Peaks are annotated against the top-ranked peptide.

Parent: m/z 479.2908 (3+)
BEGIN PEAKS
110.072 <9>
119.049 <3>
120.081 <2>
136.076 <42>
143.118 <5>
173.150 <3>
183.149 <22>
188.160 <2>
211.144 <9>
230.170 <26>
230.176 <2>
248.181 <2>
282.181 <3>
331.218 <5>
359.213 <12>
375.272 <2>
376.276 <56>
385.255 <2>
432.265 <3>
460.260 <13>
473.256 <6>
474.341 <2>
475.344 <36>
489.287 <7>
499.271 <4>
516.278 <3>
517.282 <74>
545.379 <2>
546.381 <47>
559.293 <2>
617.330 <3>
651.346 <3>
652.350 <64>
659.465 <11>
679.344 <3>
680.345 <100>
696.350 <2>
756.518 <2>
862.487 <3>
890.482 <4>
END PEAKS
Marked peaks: y1 at 376.276, y2 at 475.344, y3 at 546.381, y4 at 659.465, y5 at 756.518, b1 at 359.213, b2 at 460.260, b3 at 517.282, b4 at 680.345, b6 at 890.482, b3-H2O at 499.271, a1 at 331.218, a2 at 432.265, a3 at 489.287, a4 at 652.350, a6 at 862.487, internal PL-CO at 183.149, internal PL at 211.144, internal PLA at 282.181, Y immonium at 136.076, tag ion at 230.170
Best hit: (tmt)-ETGYPLAVK(tmt) - very strong
Mods: a TMT 6/10/11-plex tag on the N-terminus and a TMT 6/10/11-plex tag on K9 | Calculated monoisotopic mass: 1434.8488 Da | Precursor mass error: +1.2 ppm | Intensity explained: 91% | Protein: Ubiquitin carboxyl-terminal hydrolase 5 (USP5, P45974) | Species: Homo sapiens

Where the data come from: The analysed material came from Homo sapiens. Human cells were infected with SARS-CoV-2 and their proteome and translatome were profiled at 2, 6, 10 and 24 hours after infection. Samples were multiplexed with TMT labelling, with a bridge channel of control sample, and the pooled multiplex was fractionated by high-pH reversed-phase chromatography. Experimental condition: run type: fraction series; material: cells; fraction: 4. Protein cleavage by trypsin. The spectra come from Q Exactive HF, and fragmentation was by HCD.